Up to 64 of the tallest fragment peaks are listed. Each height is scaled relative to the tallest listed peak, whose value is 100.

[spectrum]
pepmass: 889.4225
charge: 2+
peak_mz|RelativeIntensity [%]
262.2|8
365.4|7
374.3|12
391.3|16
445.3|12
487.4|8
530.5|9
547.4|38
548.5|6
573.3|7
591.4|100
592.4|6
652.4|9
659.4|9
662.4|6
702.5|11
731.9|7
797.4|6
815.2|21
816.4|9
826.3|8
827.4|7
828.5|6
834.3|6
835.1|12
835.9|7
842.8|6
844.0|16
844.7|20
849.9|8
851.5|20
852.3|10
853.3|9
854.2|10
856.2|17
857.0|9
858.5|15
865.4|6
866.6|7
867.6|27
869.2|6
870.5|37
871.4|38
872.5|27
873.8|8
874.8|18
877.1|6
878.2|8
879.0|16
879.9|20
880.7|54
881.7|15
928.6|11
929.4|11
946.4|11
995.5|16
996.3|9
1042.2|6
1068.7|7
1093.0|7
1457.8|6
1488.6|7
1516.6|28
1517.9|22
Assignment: [+57.0215]-SC[+57.0215]TYTYLLGDRESR
Confidence in the match: outside chance, 30%
Peak assignments:
  262.2 y2
  374.3 y3-NH3
  391.3 y3
  547.4 y4
  548.5 y4 isotope
  652.4 b5-H2O
  662.4 y5
  702.5 y6-NH3
  815.2 b6-H2O
  816.4 b6-H2O isotope
  880.7 precursor-H2O++
  928.6 y8-NH3 or b7-H2O
  946.4 b7
  1516.6 b12

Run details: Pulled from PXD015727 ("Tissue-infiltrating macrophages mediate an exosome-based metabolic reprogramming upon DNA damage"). The sample originates from Mus musculus. The sample: run type: fraction series; material: bone marrow-derived macrophage conditioned medium; medium: serum-free medium; time: 24 hours culture; extract: SDS-PAGE gel slices, in-gel trypsin digest. Proteins were subjected to digestion with trypsin. The mass spectrometer used for acquisition was LTQ Orbitrap. Expect fragment mass errors of up to 0.5 m/z.